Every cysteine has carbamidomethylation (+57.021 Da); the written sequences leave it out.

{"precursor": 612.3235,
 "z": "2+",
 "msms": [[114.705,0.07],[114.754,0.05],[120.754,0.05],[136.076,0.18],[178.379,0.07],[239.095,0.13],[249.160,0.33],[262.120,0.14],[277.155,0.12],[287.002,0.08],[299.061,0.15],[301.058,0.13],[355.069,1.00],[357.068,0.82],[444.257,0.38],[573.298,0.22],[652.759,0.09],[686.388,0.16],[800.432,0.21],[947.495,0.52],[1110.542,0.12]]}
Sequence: LYFNLEPTAR
Est. probability: 99%
Chemical formula: C57H86N14O16
Theoretical neutral mass: 1222.6346 Da
Precursor mass error: -1.8 ppm
Intensity explained: 47%
Bonds covered: 6 of 9
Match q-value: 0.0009
Protein's organism: Drosophila melanogaster
Explained peaks:
136.076	imm Y
249.160	a2+
262.120	internal FN
277.155	b2+
444.257	y4+
573.298	y5+
686.388	y6+
800.432	y7+
947.495	y8+
1110.542	y9+

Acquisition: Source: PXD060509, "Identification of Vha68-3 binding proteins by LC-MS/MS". The biological source of the sample is Drosophila melanogaster. The protease used was trypsin. Instrument of acquisition: Orbitrap Fusion Lumos. Multiply charged fragments may be listed at their singly charged m/z, since the data were charge-deconvoluted.